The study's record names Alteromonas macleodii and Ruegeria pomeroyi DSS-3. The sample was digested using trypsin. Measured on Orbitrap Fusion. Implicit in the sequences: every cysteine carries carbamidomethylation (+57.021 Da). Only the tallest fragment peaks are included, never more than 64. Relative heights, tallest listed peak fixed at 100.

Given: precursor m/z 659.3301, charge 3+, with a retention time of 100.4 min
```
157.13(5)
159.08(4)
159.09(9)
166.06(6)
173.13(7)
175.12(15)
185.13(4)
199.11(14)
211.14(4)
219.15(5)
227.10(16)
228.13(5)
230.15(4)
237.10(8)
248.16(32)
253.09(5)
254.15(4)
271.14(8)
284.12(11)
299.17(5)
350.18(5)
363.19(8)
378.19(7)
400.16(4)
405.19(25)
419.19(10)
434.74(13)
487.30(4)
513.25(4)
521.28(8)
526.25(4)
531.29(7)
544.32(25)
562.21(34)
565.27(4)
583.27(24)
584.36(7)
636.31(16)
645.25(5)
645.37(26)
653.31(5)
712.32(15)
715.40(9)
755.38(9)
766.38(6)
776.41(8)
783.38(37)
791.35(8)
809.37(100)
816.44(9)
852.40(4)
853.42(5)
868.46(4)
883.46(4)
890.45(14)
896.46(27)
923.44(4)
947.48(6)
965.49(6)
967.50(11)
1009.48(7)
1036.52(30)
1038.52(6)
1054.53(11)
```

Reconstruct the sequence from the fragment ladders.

Precursor m/z 659.3301 at 3+ works out to 1974.968 Da neutral mass.

We read the y series from the C-terminus, starting from water plus a proton (19.018):
y2 248.16: +229.14 = possibly K + T
y3 363.19: +115.03 = D
y4 526.25: +163.06 = Y
y5 583.27: +57.02 = G
y6 712.32: +129.05 = E
y7 809.37: +97.05 = P
y9 1009.48: +200.11 = possibly L/I + S, or T + V
Final y -> MH+: 966.50 = an unresolved gap

b ions: N-terminus first, starting mass one proton (1.007):
b 271.14: +270.13 = possibly N + R
b 521.28: +250.14 = possibly H + L/I
b 636.31: +115.03 = D
b 783.38: +147.07 = F
b 896.46: +113.08 = L/I
b 967.50: +71.04 = A
b 1054.53: +87.03 = S

Across the two ladders, b 1054.53 to the complement of y 809.37: 113.08 = L/I

Putting the steps together: [270.13][250.14]DFLASLPEGYD[229.14]. This is not a full sequence. L stands for leucine or isoleucine, which have the same mass.

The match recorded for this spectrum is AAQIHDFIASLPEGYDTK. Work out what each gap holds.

270.13 = AAQ (calculated 270.133)
250.14 = IH (calculated 250.143)
229.14 = TK (calculated 229.143)
The peptide's calculated mass is 1974.969 Da.

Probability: 99%
Peak identities:
m/z 157.13: int. IA-CO
m/z 159.08: int. AS
m/z 185.13: int. IA
m/z 199.11: int. PE-CO
m/z 211.14: int. LP
m/z 227.10: int. PE
m/z 230.15: y2-H2O
m/z 248.16: y2
m/z 253.09: int. HD
m/z 271.14: b3
m/z 284.12: int. PEG
m/z 363.19: y3
m/z 400.16: int. HDF
m/z 405.19: y7^2
m/z 513.25: int. IHDF
m/z 521.28: b5
m/z 526.25: y4
m/z 562.21: int. PEGYD
m/z 565.27: y5-H2O
m/z 583.27: y5
m/z 636.31: b6
m/z 712.32: y6
m/z 755.38: a7
m/z 783.38: b7
m/z 791.35: y7-H2O
m/z 809.37: y7
m/z 853.42: y15^2
m/z 868.46: a8
m/z 896.46: b8
m/z 967.50: b9
m/z 1009.48: y9
m/z 1036.52: b10-H2O
m/z 1054.53: b10